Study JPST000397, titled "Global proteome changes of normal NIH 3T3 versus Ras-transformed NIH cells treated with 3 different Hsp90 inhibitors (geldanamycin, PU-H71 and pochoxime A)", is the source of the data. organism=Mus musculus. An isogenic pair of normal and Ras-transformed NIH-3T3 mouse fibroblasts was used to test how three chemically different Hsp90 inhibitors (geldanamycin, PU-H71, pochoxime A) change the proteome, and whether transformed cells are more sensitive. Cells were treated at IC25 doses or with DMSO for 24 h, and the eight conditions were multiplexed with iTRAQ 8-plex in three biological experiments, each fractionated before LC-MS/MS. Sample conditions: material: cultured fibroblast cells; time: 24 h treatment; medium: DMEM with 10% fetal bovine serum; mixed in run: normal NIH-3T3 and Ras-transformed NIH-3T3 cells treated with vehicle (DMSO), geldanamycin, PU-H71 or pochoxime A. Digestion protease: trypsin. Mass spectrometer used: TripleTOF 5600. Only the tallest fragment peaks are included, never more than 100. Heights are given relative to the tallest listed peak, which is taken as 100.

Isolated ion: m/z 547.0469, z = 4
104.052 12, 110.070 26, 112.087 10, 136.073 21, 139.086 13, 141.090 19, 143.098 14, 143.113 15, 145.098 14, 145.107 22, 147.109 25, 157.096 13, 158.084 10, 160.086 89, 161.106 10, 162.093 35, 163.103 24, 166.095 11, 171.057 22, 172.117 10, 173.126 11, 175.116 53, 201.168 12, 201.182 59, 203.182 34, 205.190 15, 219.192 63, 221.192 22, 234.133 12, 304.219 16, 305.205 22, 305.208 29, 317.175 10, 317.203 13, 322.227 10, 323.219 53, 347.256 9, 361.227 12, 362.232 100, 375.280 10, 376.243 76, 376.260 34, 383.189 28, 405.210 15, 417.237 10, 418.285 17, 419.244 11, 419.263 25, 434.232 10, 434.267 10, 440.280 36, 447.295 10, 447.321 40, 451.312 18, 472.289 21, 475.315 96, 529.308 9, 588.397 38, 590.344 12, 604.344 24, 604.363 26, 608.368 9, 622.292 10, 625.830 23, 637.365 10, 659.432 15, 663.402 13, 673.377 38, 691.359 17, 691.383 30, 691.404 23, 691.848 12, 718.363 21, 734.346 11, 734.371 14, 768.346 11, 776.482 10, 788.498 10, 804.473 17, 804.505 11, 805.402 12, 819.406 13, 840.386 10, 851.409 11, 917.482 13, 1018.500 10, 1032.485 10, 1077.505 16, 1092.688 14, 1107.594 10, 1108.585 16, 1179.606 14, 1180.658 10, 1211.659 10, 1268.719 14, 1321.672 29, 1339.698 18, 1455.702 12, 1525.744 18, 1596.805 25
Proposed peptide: [+304.2054]-AVESLMAANEEK[+304.2054]ER [99%]
Molecular formula: C78[13C]14H157N25[15N]2O31S
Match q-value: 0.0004
Protein: Liprin-beta-1 (Ppfibp1, Q8C8U0)
Position in protein: 280-293
Taxon: Mus musculus
Observed mass: 2184.158 Da
Fragment assignments: 175.116 = y1 +R, 1108.585 = y6, 1179.606 = y7 +A, 625.830 = y8++ +A, 691.359 = y9++ +M, 376.243 = b1 +[+304.2054]-A, 475.315 = b2 +V, 604.363 = b3 +E, 691.383 = b4 +S, 804.473 = b5 +L, 673.377 = b4-H2O, 917.482 = b6-H2O, 447.321 = a2, 104.052 = immonium M, 112.087 = immonium R-NH3, 305.208 = whole tag